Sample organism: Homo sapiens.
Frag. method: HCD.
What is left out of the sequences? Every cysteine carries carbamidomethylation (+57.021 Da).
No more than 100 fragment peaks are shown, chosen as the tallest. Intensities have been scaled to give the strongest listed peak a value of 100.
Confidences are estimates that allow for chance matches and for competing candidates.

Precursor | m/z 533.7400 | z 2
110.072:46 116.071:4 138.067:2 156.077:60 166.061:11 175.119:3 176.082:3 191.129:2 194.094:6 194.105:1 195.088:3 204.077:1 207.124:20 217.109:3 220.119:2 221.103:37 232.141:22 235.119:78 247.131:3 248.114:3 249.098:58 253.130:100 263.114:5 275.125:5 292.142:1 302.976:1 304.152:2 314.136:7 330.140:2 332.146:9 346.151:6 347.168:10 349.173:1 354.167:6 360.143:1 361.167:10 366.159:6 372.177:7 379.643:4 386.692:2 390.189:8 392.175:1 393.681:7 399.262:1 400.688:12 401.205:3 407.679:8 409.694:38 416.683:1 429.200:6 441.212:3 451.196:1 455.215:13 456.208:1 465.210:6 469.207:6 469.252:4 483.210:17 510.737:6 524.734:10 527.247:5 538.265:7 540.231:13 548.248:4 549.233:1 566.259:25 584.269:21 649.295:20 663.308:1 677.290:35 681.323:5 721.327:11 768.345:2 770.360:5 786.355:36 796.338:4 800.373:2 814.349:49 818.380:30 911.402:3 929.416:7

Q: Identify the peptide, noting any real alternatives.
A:
#1 (-17.03)-QHPHGHHPH | 0.99

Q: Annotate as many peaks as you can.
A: 156.08: y1, 253.13: y2, 390.19: y3, 527.25: y4, 584.27: y5, 721.33: y6, 361.17: y6^2, 818.38: y7, 409.69: y7^2, 249.10: b2, 346.15: b3, 483.21: b4, 540.23: b5, 677.29: b6, 814.35: b7, 407.68: b7^2, 911.40: b8, 456.21: b8^2, 138.07: y1-H2O, 235.12: y2-H2O, 372.18: y3-H2O, 330.14: b6-H2O^2, 796.34: b7-H2O, 221.10: a2, 455.22: a4, 649.30: a6, 786.36: a7, 524.73: parent-H2O^2, 195.09: internal-HG, 247.13: internal-HH-CO, 275.13: internal-HH, 292.14: internal-PHG, 332.15: internal-HGH, 429.20: internal-HPHG, 469.21: internal-HGHH, 566.26: internal-PHGHH, 663.31: internal-PHGHHP, 110.07: imm H

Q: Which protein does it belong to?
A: Histidine-rich glycoprotein (HRG, P04196), residues 359 to 367.

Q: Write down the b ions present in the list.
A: b2, b3, b4, b5, b6, b7 and b8.

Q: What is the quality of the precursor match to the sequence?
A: Error in ppm: +1.2 (calculated m/z 533.7393).